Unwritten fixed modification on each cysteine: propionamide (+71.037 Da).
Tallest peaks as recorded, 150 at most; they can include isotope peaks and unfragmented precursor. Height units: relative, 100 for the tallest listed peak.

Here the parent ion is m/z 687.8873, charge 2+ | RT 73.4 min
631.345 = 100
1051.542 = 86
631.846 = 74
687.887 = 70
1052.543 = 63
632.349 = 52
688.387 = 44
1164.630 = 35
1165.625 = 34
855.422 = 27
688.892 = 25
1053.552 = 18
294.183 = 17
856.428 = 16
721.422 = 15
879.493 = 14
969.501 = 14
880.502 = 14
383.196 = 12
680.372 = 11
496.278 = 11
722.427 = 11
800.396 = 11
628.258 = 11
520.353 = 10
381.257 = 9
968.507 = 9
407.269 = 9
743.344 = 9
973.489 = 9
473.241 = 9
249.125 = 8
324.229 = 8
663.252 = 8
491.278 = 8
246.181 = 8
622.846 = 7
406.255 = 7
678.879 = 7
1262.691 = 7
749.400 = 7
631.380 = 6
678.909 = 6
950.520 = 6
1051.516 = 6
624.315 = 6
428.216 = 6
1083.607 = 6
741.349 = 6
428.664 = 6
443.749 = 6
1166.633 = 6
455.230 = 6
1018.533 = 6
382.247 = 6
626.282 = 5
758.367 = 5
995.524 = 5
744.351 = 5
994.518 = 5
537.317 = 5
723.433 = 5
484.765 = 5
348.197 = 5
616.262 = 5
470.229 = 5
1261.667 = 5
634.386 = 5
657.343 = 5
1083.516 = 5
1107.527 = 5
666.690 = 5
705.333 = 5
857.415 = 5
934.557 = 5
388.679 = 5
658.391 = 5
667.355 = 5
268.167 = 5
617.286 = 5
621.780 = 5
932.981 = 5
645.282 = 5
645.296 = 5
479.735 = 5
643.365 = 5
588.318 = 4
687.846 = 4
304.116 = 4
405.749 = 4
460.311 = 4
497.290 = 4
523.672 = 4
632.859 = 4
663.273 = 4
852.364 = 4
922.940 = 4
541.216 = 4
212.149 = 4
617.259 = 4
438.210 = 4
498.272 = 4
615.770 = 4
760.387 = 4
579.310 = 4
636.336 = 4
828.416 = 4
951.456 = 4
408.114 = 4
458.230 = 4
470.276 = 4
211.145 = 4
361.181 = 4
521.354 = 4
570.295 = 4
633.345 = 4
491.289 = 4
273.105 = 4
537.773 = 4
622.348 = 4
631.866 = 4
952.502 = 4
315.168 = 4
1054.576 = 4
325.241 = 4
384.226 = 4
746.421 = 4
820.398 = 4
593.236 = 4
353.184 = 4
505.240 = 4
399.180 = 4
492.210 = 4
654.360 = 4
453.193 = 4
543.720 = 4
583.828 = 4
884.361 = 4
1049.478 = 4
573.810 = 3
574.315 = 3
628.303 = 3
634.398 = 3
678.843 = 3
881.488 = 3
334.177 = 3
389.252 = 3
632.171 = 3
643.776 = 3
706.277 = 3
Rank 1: LPIGDSASNLLFK
Probability correct: 99%
Mods: none; Formula: C63H103N15O19; Calculated monoisotopic mass: 1373.7555 Da; Precursor mass error: +3.3 ppm; Bond coverage: 10 of 12; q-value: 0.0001; Source protein: CTP synthase 2 (CTPS2, Q9NRF8); Organism: Homo sapiens; Neutral mass: 1373.760 Da; Termini: one end was not made by the enzyme; Residues whose order the peaks leave open: S6-A7, F12-K13
Assigned peaks:
631.345  y12²⁺
1051.542  y10
631.846  y12²⁺ 13C
687.887  parent²⁺
1052.543  y10 13C
632.349  y12²⁺ 13C2
688.387  parent²⁺ 13C
1164.630  y11
1165.625  y11 13C
855.422  b9
688.892  parent²⁺ 13C2
1053.552  y10 13C2
294.183  y2
856.428  b9 13C
721.422  y6
879.493  y8
880.502  y8 13C
383.196  PIGD internal
496.278  b5
722.427  y6 13C
520.353  y4
381.257  b4
968.507  b10
407.269  y3
324.229  b3
678.879  parent-H2O²⁺
1166.633  y11 13C2
995.524  y9 13C
994.518  y9
723.433  y6 13C2
1261.667  y12
634.386  y5
268.167  PIG internal
636.336  b7-H2O
211.145  b2
521.354  y4 13C
622.348  y12-H2O²⁺
315.168  SNL internal
573.810  y11-H2O²⁺
574.315  y11-NH3²⁺
389.252  y3-H2O

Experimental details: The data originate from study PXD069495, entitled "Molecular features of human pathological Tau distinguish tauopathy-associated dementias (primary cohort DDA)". The sample originates from Homo sapiens. Experimental condition: material: cerebral cortex; clinical group: Alzheimer disease; extract: sarkosyl-insoluble fraction. Protein cleavage by trypsin. The experiment used timsTOF Pro as its mass spectrometer.